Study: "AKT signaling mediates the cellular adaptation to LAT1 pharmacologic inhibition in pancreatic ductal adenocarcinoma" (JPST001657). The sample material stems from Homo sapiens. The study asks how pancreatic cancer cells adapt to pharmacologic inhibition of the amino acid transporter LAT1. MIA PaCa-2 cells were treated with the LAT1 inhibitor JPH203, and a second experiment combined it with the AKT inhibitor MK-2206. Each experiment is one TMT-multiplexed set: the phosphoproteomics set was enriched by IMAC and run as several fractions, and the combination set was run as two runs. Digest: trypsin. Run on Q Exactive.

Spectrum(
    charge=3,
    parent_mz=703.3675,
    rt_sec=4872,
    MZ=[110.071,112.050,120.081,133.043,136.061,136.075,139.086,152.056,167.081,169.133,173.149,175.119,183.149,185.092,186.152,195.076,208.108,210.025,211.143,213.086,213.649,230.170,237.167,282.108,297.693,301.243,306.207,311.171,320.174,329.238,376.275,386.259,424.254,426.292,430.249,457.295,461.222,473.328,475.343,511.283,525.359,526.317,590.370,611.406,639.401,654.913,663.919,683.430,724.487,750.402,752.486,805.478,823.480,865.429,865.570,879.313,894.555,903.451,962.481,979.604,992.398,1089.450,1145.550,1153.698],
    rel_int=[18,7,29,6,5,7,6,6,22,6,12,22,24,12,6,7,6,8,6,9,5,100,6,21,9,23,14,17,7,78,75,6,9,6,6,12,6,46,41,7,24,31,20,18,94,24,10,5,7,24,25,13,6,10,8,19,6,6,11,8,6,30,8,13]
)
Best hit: (tmt)-VPVNLLNS(ph)PDC(cam)DVK(tmt) - 0.99
Modified residues: a TMT 6/10/11-plex tag on the N-terminus, phosphorylation on S8, carbamidomethylation on C11 and a TMT 6/10/11-plex tag on K14
Calculated monoisotopic mass: 2107.0790 Da
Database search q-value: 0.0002
Observed mass: 2107.081 Da
Peak assignments: 133.043: C(cam) immonium | 230.170: cleaved tag | 301.243: a1 | 311.171: int. PVN | 329.238: b1 | 376.275: y1 | 424.254: int. PVNL | 426.292: b2 | 475.343: y2 | 525.359: b3 | 590.370: y3 | 611.406: a4 | 639.401: b4 | 724.487: a5 | 750.402: y4 | 752.486: b5 | 865.429: y5 | 865.570: b6 | 962.481: y6 | 979.604: b7 | 1145.550: y8-H3PO4